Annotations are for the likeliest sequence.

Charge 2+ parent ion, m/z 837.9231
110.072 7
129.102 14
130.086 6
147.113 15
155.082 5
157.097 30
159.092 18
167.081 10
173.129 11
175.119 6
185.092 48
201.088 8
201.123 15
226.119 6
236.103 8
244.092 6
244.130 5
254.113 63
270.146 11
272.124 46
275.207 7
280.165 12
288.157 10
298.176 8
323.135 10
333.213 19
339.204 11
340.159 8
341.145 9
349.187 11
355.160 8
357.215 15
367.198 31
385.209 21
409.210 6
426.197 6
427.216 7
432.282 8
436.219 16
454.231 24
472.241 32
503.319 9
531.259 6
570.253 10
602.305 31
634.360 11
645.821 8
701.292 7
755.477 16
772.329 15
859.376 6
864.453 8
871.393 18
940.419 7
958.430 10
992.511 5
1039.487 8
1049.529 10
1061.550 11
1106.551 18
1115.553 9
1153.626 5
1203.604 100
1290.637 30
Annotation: 129.102 (y1-18), 130.086 (y1-17), 147.113 (y1), 155.082 (internal PG), 157.097 (a2), 167.081 (b2-18), 173.129 (internal SL-28), 185.092 (b2), 201.123 (internal SL), 244.130 (a3), 254.113 (b3-18), 270.146 (internal SLS-18), 272.124 (b3), 280.165 (internal PSL-18), 288.157 (internal SLS), 298.176 (internal PSL), 333.213 (y3), 340.159 (internal PGGGA), 357.215 (a4), 367.198 (b4-18), 385.209 (b4), 432.282 (y4), 454.231 (b5-18), 472.241 (b5), 503.319 (y5), 602.305 (y13^2), 634.360 (y6), 645.821 (y14^2), 864.453 (y8), 992.511 (y10), 1049.529 (y11), 1106.551 (y12), 1203.604 (y13), 1290.637 (y14)
ID: SPSLSPGGGATEMAVSVK
Posterior probability: 99%
Modified residues: none
Molecular formula: C70H119N19O26S
Calculated mass: 1673.8294 Da
Intensity explained: 72%
Protein match: T-complex protein 1 subunit gamma (CCT3, P39077)
Protein's organism: Saccharomyces cerevisiae

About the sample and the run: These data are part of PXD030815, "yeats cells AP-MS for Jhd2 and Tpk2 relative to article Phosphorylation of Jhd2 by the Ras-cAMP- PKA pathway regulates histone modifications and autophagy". Organism: Saccharomyces cerevisiae. Yeast grown in YPD to OD600 1.0; bead-beater lysis; anti-FLAG or IgG bead pull-down of tagged bait; on-bead reduction, alkylation, trypsin digestion; C18 desalting; nanoLC (PepMap C18, 70 min gradient) on Q Exactive HF, DDA; Proteome Discoverer search with phosphosites. Experimental condition: material: affinity-purified protein complexes from cell lysate; medium: YPD rich medium; time: grown to OD600 1.0; extract: anti-FLAG or IgG bead affinity purification, on-bead trypsin digest. Enzyme used for proteolysis: trypsin. MS instrument: Q Exactive HF | fragmentation: HCD.